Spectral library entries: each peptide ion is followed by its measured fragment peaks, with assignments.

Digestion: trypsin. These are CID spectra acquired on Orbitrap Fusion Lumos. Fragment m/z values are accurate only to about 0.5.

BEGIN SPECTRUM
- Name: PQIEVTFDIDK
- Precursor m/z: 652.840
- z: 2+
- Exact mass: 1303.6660
Peak | Peak m/z | Abund % | Annotation
1 | 226.1 | 24 | b_2+
2 | 262.1 | 4 | y_2+
3 | 339.2 | 14 | b_3+
4 | 375.1 | 9 | y_3+
5 | 422.1 | 2 | 
6 | 468.1 | 12 | b_4+
7 | 470.2 | 2 | 
8 | 490.0 | 6 | y_4+
9 | 530.9 | 2 | 
10 | 539.1 | 3 | 
11 | 549.1 | 2 | b_5-H2O+
12 | 551.8 | 2 | 
13 | 556.2 | 2 | 
14 | 567.1 | 11 | b_5+
15 | 595.2 | 9 | y_10-H2O++
16 | 604.0 | 6 | 
17 | 621.8 | 2 | 
18 | 632.2 | 2 | 
19 | 633.2 | 4 | 
20 | 634.8 | 8 | 
21 | 637.2 | 15 | y_5+
22 | 643.9 | 24 | prec-H2O++
23 | 668.3 | 2 | b_6+
24 | 738.1 | 30 | y_6+
25 | 746.2 | 4 | 
26 | 815.2 | 2 | b_7+
27 | 817.3 | 5 | 
28 | 837.1 | 26 | y_7+
29 | 838.2 | 2 | y_7+ 13C
30 | 887.4 | 2 | 
31 | 888.4 | 3 | 
32 | 930.3 | 14 | b_8+
33 | 948.2 | 3 | y_8-H2O+
34 | 965.6 | 3 | 
35 | 966.3 | 49 | y_8+
36 | 1043.5 | 3 | b_9+
37 | 1079.4 | 100 | y_9+
38 | 1102.5 | 3 | 
39 | 1158.5 | 10 | b_10+
40 | 1207.6 | 5 | y_10+
END SPECTRUM
Estimated probability: 99%

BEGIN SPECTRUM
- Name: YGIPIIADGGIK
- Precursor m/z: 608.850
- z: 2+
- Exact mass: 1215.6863
Peak | Peak m/z | Abund % | Annotation
1 | 221.1 | 6 | b_2+
2 | 289.1 | 4 | 
3 | 334.1 | 18 | b_3+
4 | 374.2 | 2 | y_4+
5 | 431.0 | 2 | b_4+
6 | 442.2 | 43 | y_9++
7 | 489.2 | 3 | y_5+
8 | 498.7 | 9 | y_10++
9 | 523.5 | 2 | 
10 | 543.5 | 2 | 
11 | 544.2 | 3 | b_5+
12 | 560.0 | 6 | 
13 | 563.9 | 2 | 
14 | 579.1 | 4 | 
15 | 583.0 | 3 | 
16 | 586.5 | 2 | 
17 | 588.9 | 3 | 
18 | 590.9 | 4 | 
19 | 591.6 | 3 | 
20 | 592.4 | 3 | 
21 | 594.8 | 2 | 
22 | 597.1 | 2 | 
23 | 599.8 | 16 | prec-H2O++
24 | 601.2 | 2 | 
25 | 602.3 | 2 | 
26 | 657.1 | 3 | b_6+
27 | 661.8 | 2 | 
28 | 673.2 | 7 | y_7+
29 | 728.0 | 2 | 
30 | 758.2 | 2 | 
31 | 786.3 | 3 | y_8+
32 | 802.1 | 3 | 
33 | 803.0 | 2 | 
34 | 843.3 | 4 | b_8+
35 | 844.1 | 2 | b_8+ 13C
36 | 883.3 | 100 | y_9+
37 | 884.4 | 6 | y_9+ 13C
38 | 973.2 | 2 | 
39 | 990.3 | 3 | 
40 | 1004.3 | 2 | 
END SPECTRUM
Estimated probability: 99%